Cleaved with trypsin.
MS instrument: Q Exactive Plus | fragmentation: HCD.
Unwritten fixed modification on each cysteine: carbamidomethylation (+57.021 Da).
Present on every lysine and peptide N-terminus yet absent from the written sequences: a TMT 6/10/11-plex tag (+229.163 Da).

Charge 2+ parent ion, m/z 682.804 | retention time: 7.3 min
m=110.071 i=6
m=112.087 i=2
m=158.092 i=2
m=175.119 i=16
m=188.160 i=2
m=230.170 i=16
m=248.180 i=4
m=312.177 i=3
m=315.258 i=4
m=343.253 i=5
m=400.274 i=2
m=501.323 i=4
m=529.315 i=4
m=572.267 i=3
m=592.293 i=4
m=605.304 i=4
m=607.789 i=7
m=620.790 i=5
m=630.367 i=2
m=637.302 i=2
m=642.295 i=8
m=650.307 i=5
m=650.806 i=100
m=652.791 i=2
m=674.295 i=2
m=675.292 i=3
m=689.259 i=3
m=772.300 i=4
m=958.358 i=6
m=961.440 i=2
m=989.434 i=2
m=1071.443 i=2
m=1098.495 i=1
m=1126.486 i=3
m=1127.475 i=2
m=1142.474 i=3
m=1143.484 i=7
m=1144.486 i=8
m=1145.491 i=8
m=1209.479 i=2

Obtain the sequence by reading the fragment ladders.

The neutral mass of the precursor (m/z 682.804, 2+) is 1363.593 Da.

The y series is read from the C-terminus and starts from water plus a proton (19.018):
y1 175.119: +156.101 = R
y2 312.177: +137.058 = H
y 689.259: +377.082 = a gap (residues unknown)
Final y -> MH+: 675.34 = a gap (residues unknown)

From the N-terminus, the b series, with one proton (1.007) as its origin:
b1 343.253: +342.246 = L/I with the terminal +229.16
b2 400.274: +57.021 = G
b3 529.315: +129.041 = E

Between the cleavages of b 529.315 and y 689.259, by the precursor mass: 147.03 = M(+15.99)

The steps fix LGEM[Oxidation]{377.082}HR, where a mass stands for residues that they leave open. Any L could be I.

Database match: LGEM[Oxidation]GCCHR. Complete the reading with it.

377.082 Da is GC[Carbamidomethyl]C[Carbamidomethyl], whose residues add up to 377.083.
Peptide mass: 1363.600 Da (calculated).

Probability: 99%
Identified fragments: p-CH4SO++ at 650.806, y1 at 175.119, tag ion at 230.170, y8-CH4SO at 958.358, H immonium at 110.071, b1 at 343.253, b3 at 529.315, a1 at 315.258, a3 at 501.323, y6-CH4SO at 772.300, b8-CH4SO at 1126.486, y2 at 312.177, y5 at 689.259, y1-NH3 at 158.092, b2 at 400.274, p-NH3++ at 674.295, R-NH3 immonium at 112.087, b7-CH4SO at 989.434